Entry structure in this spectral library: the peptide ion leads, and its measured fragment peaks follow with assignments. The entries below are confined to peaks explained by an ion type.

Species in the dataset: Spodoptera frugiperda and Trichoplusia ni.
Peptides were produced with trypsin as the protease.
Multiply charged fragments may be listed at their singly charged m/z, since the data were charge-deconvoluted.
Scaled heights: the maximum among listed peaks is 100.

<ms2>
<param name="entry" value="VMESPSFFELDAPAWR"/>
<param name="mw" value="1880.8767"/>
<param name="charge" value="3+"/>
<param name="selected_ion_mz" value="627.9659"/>
<mass>120.081 175.119 185.092 203.122 229.119 231.117 277.119 332.161 344.171 361.201 432.235 447.192 479.229 529.290 600.327 608.274 613.265 631.280 715.353 760.336 778.348 828.438 907.404 925.414 939.469 957.482 1036.443 1054.457 1104.551 1251.621</mass>
<rel>38 8 4 19 5 9 12 8 5 5 10 5 4 100 85 10 6 7 91 13 24 47 5 9 9 33 5 11 16 5</rel>
<label>"F immonium" "y1" "SP internal" "a2" "LD internal" "b2" "FE internal" "a3" "y2-NH3" "y2" "y3" "b4" "PSFF internal" "y4" "y5" "PSFFE internal" "b6-H2O" "b6" "y6" "b7-H2O" "b7" "y7" "b8-H2O" "b8" "y8-H2O" "y8" "b9-H2O" "b9" "y9" "y10"</label>
</ms2>
Confidence: 99%

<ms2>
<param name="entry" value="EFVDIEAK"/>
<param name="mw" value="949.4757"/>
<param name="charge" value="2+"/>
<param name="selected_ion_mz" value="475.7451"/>
<mass>120.081 129.103 130.086 147.113 200.139 201.123 215.103 218.150 229.117 249.124 259.107 277.120 329.182 337.691 347.193 429.201 460.278 473.202 575.304 674.372 821.443</mass>
<rel>30 15 9 27 5 16 13 39 13 45 9 9 34 3 28 6 37 10 100 63 4</rel>
<label>"F immonium" "y1-H2O" "y1-NH3" "y1" "y2-H2O" "y2-NH3" "VD internal" "y2" "DI internal" "a2" "b2-H2O" "b2" "y3-H2O" "y6 2+" "y3" "DIEA internal" "y4" "b4-H2O" "y5" "y6" "y7"</label>
</ms2>
Confidence: 99%

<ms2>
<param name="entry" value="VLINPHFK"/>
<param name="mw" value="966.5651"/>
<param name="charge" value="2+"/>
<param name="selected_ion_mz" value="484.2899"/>
<mass>120.081 129.103 130.086 147.113 185.165 213.160 228.134 235.119 285.134 294.181 431.242 462.250 528.294 642.335 755.420 868.504</mass>
<rel>22 29 19 24 70 40 4 21 4 17 23 6 61 24 100 32</rel>
<label>"F immonium" "y1-H2O" "y1-NH3" "y1" "a2" "b2" "IN internal" "PH internal" "HF internal" "y2" "y3" "INPH internal" "y4" "y5" "y6" "y7"</label>
</ms2>
Confidence: 99%

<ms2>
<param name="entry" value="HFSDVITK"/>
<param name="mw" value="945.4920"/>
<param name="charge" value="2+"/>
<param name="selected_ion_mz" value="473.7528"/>
<mass>129.103 130.086 147.113 230.149 248.160 257.140 285.135 361.245 487.197 558.268 586.259 662.372 699.349 809.439</mass>
<rel>67 42 100 15 74 20 50 31 65 14 80 21 21 53</rel>
<label>"y1-H2O" "y1-NH3" "y1" "y2-H2O" "y2" "a2" "b2" "y3" "b4" "a5" "b5" "y6" "b6" "y7"</label>
</ms2>
Confidence: 99%